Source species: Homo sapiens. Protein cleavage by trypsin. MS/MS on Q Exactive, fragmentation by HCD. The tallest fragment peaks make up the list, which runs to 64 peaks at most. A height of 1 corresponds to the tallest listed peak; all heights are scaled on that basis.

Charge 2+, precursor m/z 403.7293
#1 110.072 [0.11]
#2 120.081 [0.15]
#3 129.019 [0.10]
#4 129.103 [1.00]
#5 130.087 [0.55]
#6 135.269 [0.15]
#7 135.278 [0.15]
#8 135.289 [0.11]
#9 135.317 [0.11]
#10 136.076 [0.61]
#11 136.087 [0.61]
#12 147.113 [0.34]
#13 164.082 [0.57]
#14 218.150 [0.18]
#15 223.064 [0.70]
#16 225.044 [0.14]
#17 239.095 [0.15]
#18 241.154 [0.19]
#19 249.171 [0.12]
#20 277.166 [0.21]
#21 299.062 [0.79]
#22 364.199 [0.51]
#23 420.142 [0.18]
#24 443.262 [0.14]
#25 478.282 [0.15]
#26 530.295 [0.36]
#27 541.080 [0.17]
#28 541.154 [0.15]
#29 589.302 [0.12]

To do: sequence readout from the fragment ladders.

The 2+ precursor ion, m/z 403.7293, has neutral mass 805.444 Da.

From a start of water plus a proton (19.018), the y ions read from the C-terminal end:
y1 147.113: +128.095 = K
y2 218.150: +71.037 = A
y4 443.262: +225.112 = a gap that could be P + Q
y5 530.295: +87.033 = S
Subtract the last y ion from the whole peptide (MH+): 276.16 = a gap that could be L/I + Y

b ions in order from the N-terminus, measured from a proton (1.007):
b1 164.082: +163.075 = a gap consistent with Y
b2 277.166: +113.084 = L/I
b3 364.199: +87.033 = S

So far the sequence reads <163.075>LS<225.112>AK, with masses in place of the unread parts. L stands for leucine or isoleucine, which have the same mass.

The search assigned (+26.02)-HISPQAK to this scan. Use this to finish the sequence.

(+26.02)-H accounts for the 163.075 gap (calc. 163.075).
PQ accounts for the 225.112 gap (calc. 225.111).
The whole peptide comes to 805.445 Da, against 805.444 measured.

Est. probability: 0.90
Peak assignments: y1 = 147.11 | y2 = 218.15 | y4 = 443.26 | y5 = 530.30 | b1 = 164.08 | b2 = 277.17 | b3 = 364.20 | y1-H2O = 129.10 | y1-NH3 = 130.09 | a1 = 136.09 | a2 = 249.17 | imm(H) = 110.07